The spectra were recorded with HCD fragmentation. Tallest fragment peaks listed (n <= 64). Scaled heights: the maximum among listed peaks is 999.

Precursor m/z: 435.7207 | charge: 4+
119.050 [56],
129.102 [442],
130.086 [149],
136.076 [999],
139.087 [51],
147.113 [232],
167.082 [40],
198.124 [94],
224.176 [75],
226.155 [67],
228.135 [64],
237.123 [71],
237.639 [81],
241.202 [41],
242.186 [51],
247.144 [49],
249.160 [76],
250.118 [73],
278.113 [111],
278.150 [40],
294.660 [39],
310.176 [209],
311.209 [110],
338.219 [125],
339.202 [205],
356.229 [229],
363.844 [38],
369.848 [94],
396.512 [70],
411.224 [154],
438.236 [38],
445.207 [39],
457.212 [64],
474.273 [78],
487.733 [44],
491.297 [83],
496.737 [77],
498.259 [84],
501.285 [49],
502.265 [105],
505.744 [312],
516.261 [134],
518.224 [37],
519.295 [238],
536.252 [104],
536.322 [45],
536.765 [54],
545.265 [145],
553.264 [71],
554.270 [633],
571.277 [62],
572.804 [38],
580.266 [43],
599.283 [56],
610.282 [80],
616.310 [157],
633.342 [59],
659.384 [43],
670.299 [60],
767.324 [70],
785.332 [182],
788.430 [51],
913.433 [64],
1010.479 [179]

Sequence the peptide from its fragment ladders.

The precursor appears at m/z 435.7207 with charge 4+; its neutral mass is 1738.854 Da.

y series, reading in from the C-terminus, initial value water plus a proton (19.018):
y1 147.113: +128.095 = K
y2 310.176: +163.063 = Y
y3 411.224: +101.048 = T
y4 498.259: +87.035 = S
y6 670.299: +172.040 = a gap, perhaps D + G
y7 785.332: +115.033 = D
y8 913.433: +128.101 = K
y9 1010.479: +97.046 = P
The last y ion falls 729.38 short of MH+, which corresponds to a gap of unknown composition

b ladder (N-terminus first), start = proton (1.007):
b2 242.186: +241.179 = a gap, perhaps K + L/I
b3 356.229: +114.043 = N
b4 519.295: +163.066 = Y
b5 633.342: +114.047 = N

Between the cleavages of b 633.342 and y 1010.479, by the precursor mass: 97.05 = P

Partial sequence: <241.179>NYNPPKD<172.040>STYK.

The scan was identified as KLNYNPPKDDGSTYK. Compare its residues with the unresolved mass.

The gap of 241.179 is KL, calculated 241.179.
The gap of 172.040 is DG, calculated 172.048.
The whole peptide comes to 1738.853 Da, against 1738.854 measured.

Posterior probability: 99%
Annotated peaks: {"Imm-Y": 136.076, "y10++": 554.270, "y1-H2O+": 129.102, "y9++": 505.744, "b4+": 519.295, "y1+": 147.113, "b3+": 356.229, "y2+": 310.176, "b3-NH3+": 339.202, "y7+": 785.332, "y9+": 1010.479, "b5-NH3+": 616.310, "y3+": 411.224, "y1-NH3+": 130.086, "y10-H2O++": 545.265, "b3-H2O+": 338.219, "NY internal": 278.113, "b4-NH3+": 502.265, "y10+++": 369.848, "y4+": 498.259, "a4+": 491.297, "PPKDDG internal": 610.282, "y9-H2O++": 496.737, "b2-H2O+": 224.176, "NY-CO internal": 250.118, "PPKDD internal": 553.264, "y7-H2O+": 767.324, "PK internal": 226.155, "LN internal": 228.135, "y8+": 913.433, "y8++": 457.212, "y6+": 670.299, "b5+": 633.342, "b2+": 242.186, "b4-H2O+": 501.285, "PPKD internal": 438.236}